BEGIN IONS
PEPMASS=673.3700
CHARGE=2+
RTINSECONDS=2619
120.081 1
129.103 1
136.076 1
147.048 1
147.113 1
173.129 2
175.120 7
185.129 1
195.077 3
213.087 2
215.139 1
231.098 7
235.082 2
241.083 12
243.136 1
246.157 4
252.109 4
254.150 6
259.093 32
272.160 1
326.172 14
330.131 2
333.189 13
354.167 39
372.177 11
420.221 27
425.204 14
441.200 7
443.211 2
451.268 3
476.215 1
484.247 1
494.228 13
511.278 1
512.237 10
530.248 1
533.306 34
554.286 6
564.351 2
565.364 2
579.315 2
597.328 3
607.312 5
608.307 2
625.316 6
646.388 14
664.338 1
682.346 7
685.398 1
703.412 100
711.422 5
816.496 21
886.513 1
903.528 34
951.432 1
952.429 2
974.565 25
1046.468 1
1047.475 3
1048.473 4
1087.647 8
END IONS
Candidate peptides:
  EEIASIGILSSAR: 99%
Modifications: none
Chemical formula: C57H100N16O21
Explained intensity: 82%
Cleavages seen: 11 of 12
Taxon: Homo sapiens
Observed mass: 1344.725 Da
Ions assigned:
- 175.120: y1
- 185.129: int IA
- 215.139: int EI-CO
- 231.098: a2
- 241.083: b2-H2O
- 243.136: int EI
- 246.157: y2
- 254.150: int IAS-H2O
- 259.093: b2
- 272.160: int IAS
- 333.189: y3
- 354.167: b3-H2O
- 372.177: b3
- 420.221: y4
- 425.204: b4-H2O
- 443.211: b4
- 512.237: b5-H2O
- 530.248: b5
- 533.306: y5
- 625.316: b6-H2O
- 646.388: y6
- 682.346: b7-H2O
- 685.398: y7-H2O
- 703.412: y7
- 816.496: y8
- 903.528: y9
- 974.565: y10
- 1087.647: y11

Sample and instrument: Derived from Homo sapiens. The method of fragmentation was HCD.